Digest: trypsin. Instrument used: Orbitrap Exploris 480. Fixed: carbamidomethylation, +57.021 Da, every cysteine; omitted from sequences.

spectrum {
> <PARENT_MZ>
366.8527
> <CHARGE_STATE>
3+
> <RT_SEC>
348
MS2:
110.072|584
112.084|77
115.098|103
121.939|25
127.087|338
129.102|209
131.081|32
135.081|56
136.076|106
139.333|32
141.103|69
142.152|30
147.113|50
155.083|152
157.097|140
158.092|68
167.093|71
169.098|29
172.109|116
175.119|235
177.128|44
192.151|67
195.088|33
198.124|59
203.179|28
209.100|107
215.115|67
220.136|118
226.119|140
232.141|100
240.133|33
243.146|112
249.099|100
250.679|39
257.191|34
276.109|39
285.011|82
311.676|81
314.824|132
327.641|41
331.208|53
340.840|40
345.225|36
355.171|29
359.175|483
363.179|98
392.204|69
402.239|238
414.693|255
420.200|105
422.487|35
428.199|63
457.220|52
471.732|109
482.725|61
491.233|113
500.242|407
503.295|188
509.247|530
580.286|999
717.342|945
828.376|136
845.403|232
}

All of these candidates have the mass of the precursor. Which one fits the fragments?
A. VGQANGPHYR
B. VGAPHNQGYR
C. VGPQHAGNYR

The answer is VGPQHAGNYR, option C. b and y ion matches: 4 for A, 4 for B and 9 for C.

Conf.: 0.99
Fragment annotation:
110.07	imm H
127.09	int. GP-CO
129.10	a2
136.08	imm Y
155.08	int. GP
157.10	b2
158.09	y1-NH3
175.12	y1
198.12	int. PQ-CO
226.12	int. PQ
314.82	y8 3+
359.18	y6 2+
363.18	int. PQH
414.69	y7-NH3 2+
420.20	int. GPQH
471.73	y8 2+
491.23	y4-H2O
500.24	y9 2+
509.25	y4
580.29	y5
717.34	y6
828.38	y7-NH3
845.40	y7